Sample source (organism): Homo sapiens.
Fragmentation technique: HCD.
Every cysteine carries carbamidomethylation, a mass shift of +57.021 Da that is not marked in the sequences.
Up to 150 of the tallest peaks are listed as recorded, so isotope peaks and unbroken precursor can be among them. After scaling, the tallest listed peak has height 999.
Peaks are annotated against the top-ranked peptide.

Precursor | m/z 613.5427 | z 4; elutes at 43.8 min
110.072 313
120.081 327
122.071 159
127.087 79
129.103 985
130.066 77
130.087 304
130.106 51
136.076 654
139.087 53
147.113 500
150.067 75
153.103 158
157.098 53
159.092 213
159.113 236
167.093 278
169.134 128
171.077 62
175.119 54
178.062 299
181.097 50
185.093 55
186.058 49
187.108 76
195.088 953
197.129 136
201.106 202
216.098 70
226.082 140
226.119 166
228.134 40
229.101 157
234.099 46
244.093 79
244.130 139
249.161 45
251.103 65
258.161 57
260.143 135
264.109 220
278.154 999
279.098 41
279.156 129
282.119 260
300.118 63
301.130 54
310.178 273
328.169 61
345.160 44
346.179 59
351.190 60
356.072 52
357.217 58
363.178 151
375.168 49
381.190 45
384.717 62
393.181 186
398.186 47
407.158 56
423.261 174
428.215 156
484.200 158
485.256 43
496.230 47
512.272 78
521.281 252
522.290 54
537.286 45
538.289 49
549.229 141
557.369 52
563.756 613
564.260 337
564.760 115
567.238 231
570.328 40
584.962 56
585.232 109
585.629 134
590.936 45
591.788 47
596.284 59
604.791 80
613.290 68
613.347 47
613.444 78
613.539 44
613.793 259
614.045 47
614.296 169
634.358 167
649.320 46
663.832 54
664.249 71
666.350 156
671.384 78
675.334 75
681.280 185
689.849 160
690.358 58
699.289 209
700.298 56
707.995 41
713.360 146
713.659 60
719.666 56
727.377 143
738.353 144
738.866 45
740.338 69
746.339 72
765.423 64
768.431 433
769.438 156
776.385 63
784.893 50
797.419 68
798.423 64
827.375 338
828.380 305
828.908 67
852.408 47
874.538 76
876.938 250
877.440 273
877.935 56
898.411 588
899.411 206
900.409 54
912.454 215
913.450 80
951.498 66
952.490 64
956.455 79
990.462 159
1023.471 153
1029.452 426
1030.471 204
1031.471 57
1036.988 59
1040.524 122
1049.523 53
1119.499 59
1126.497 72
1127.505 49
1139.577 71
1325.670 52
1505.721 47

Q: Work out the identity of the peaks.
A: 147.11 = y1 +K, 278.15 = y2 +M, 393.18 = y3 +D, 521.28 = y4 +K, 634.36 = y5 +I, 797.42 = y6 +Y, 912.45 = y7 +D, 1040.52 = y8 +Q, 1139.58 = y9 +V, 1325.67 = y10 +W, 727.38 = y11++ +K, 485.26 = y11+++, 784.89 = y12++ +D, 876.94 = y14++ +PS, 584.96 = y14+++, 484.20 = b4, 699.29 = b6 +TN, 1126.50 = b10, 563.76 = b10++, 129.10 = y1-H2O, 130.09 = y1-NH3, 260.14 = y2-H2O, 375.17 = y3-H2O, 1023.47 = y8-NH3, 776.39 = y12-NH3++, 567.24 = b5-H2O, 681.28 = b6-H2O, 613.54 = precursor++++, 300.12 = internal PSD, 357.22 = internal IKD, 407.16 = internal QDY, 428.22 = internal PSDK, 614.30 = internal PSDKW, 713.36 = internal PSDKWV, 110.07 = Imm-H, 136.08 = Imm-Y, 159.09 = Imm-W, 130.11 = y1-H2O iso1, 279.16 = y2 iso1, 564.26 = b10++ iso1, 564.76 = b10++ iso2, 700.30 = b6 iso1, 798.42 = y6 iso1, 877.44 = y14++ iso1, 877.94 = y14++ iso2, 913.45 = y7 iso1, 1127.51 = b10 iso1

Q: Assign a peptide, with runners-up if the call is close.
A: HSVCTNPSDKWVQDYIKDMK
P(correct): 99%

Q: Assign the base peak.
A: m/z 278.154: y2, the last 2 residues (MK), charge 1+.

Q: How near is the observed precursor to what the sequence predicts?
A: The mass error is +2.4 ppm, as the calculated m/z is 613.5412.